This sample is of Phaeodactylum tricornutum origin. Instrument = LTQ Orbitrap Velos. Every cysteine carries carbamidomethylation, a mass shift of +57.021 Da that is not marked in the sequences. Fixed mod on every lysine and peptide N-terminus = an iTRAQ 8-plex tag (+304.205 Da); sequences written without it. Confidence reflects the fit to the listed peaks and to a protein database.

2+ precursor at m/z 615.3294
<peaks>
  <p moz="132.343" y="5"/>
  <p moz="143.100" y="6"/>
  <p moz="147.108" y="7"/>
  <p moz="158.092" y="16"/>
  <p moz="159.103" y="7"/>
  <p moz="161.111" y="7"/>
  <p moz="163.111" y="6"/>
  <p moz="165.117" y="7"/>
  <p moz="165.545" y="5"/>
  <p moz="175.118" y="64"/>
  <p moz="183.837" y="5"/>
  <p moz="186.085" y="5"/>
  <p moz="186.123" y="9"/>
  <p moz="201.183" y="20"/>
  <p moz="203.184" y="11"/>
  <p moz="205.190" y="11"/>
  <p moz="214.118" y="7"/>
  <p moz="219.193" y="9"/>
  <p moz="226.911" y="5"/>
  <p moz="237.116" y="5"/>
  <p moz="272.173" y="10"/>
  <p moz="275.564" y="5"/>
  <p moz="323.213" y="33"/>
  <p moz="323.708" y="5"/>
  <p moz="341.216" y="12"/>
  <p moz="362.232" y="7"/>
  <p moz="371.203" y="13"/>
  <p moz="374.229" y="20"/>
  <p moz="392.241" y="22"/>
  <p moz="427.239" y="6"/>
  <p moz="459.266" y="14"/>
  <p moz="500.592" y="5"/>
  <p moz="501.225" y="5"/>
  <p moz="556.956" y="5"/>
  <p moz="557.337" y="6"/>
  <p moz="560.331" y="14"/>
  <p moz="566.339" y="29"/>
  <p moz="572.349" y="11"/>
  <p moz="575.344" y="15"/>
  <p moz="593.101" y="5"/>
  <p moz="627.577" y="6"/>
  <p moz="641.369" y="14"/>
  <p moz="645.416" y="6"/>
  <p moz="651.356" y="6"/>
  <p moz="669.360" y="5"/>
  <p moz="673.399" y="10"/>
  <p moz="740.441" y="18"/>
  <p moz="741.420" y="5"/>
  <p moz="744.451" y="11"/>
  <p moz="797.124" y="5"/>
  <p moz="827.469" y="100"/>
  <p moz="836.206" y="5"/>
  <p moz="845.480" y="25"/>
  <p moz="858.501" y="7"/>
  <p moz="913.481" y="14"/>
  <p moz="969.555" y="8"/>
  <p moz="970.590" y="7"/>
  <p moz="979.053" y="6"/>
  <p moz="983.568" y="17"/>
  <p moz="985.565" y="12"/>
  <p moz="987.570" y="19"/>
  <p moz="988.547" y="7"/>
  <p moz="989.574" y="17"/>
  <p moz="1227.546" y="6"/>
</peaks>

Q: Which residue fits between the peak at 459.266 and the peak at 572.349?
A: gap=113.083; residue=leucine or isoleucine (L/I); residue mass=113.084

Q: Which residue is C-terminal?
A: Residue: arginine (R).

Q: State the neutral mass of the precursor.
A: It comes to 1228.644 Da, via (m/z − 1.00728) × 2.

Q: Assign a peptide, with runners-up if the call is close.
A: SVS(ph)LANVR (prob. 98%)

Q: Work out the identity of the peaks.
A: y1-NH3 = 158.092, y1 = 175.118, y3-NH3 = 371.203, b1 = 392.241, y4 = 459.266, b3-H3PO4 = 560.331, precursor-H3PO4++ = 566.339, y5 = 572.349, y6-H3PO4 = 641.369, b4-H3PO4 = 673.399, y7-H3PO4 = 740.441, b5-H3PO4 = 744.451, b6-H3PO4 = 858.501

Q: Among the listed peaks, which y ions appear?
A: y1, y4 and y5.